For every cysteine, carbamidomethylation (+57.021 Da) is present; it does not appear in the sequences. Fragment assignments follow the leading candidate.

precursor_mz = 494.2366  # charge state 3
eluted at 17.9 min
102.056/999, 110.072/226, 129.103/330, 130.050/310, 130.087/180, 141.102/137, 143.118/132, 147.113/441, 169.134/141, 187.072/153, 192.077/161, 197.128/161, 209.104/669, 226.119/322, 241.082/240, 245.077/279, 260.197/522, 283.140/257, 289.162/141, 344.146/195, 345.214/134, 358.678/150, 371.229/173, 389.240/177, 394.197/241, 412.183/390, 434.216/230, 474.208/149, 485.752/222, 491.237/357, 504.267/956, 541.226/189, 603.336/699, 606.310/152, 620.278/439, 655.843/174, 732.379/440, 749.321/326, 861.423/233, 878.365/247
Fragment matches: 102.056 imm(E), 504.267 y4, 603.336 y5, 209.104 b2, 260.197 y2, 147.113 y1, 732.379 y6, 620.278 b6, 412.183 PQGE internal, 491.237 b5, 129.103 y1-H2O, 749.321 b7, 226.119 PQ internal, 245.077 DE internal, 283.140 PQG internal, 878.365 b8, 861.423 y7, 434.216 b4, 110.072 imm(H), 344.146 EVD internal, 541.226 PQGEE internal, 130.087 y1-NH3, 389.240 y3, 371.229 y3-H2O, 187.072 GE internal, 474.208 b5-NH3
Top hit: AHPQGEEEVDELK
Certainty: 0.99
Also possible: -
Formula: C62H97N17O25; Precursor mass error: +2.6 ppm; Explained intensity: 79%; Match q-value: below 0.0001; Measured neutral mass: 1479.688 Da; Order taken from the database: A1-H2, P3-Q4

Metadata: Source organism: Photorhabdus laumondii. For digestion, trypsin was used. Analysis was carried out on Q Exactive.